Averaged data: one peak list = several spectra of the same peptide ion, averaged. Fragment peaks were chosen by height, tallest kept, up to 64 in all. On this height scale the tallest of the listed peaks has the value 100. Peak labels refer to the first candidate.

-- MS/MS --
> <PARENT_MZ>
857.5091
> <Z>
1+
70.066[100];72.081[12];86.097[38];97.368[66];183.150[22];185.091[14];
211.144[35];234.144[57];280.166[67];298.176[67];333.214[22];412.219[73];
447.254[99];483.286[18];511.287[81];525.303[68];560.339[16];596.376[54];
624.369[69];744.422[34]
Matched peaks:
234.144 → y2+ +SK
333.214 → y3+ +V
447.254 → y4+ +N
560.339 → y5+ +I
744.422 → y7+ +PS
211.144 → b2+ +IP
298.176 → b3+ +S
525.303 → b5+ +IN
624.369 → b6+ +V
183.150 → a2+
596.376 → a6+
185.091 → internal PS
412.219 → internal PSIN
511.287 → internal PSINV
70.066 → imm(P)
72.081 → imm(V)
86.097 → imm(L/I)
Proposed sequence: IPSINVSK - near certain, 99%
Chemical formula: C38H68N10O12
Calculated mass: 856.5018 Da
Intensity explained: 85%
Source protein: Pyruvate kinase II (pykA, P21599)
Residues: 344-351
Organism: Escherichia coli
Order not fixed by the main ion series: S7-K8

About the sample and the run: The analysed material came from Escherichia coli. Ions fragmented via HCD.